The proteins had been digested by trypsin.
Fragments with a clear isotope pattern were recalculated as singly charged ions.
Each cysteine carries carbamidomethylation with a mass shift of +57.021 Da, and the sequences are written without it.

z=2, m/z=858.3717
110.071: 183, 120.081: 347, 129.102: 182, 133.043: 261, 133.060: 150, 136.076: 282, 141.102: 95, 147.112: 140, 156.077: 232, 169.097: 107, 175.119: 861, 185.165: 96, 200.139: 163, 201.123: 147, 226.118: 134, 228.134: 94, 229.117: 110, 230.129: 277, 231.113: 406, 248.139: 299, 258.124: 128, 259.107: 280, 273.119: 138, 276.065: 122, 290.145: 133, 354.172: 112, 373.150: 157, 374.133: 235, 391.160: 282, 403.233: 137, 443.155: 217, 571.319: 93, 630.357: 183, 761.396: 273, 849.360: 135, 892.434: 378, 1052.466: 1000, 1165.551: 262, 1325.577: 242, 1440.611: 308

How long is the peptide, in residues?
Peptide length = 13 residues.

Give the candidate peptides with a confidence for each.
QFDCICMMNLLDR
Confidence: 99%

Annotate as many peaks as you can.
1052.466 y(8)
175.119 y(1)
892.434 y(7)
120.081 immonium F
1440.611 y(11)
248.139 a(2)
391.160 b(3)
259.107 b(2)-NH3
761.396 y(6)
1165.551 y(9)
133.043 immonium C(cam)
1325.577 y(10)
374.133 b(3)-NH3
630.357 y(5)
200.139 internal NL-CO
373.150 b(3)-H2O
201.123 internal LD-CO
273.119 y(2)-NH3
403.233 y(3)
849.360 prec-H2O 2+
290.145 y(2)
258.124 b(2)-H2O
276.065 internal DC
229.117 internal LD
228.134 internal NL

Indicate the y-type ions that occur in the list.
y1, y2, y3, y5, y6, y7, y8, y9, y10 and y11.

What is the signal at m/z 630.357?
Assignment for m/z 630.357: y(5), i.e. the last 5 residues (NLLDR), charge 1+.

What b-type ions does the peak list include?
b3.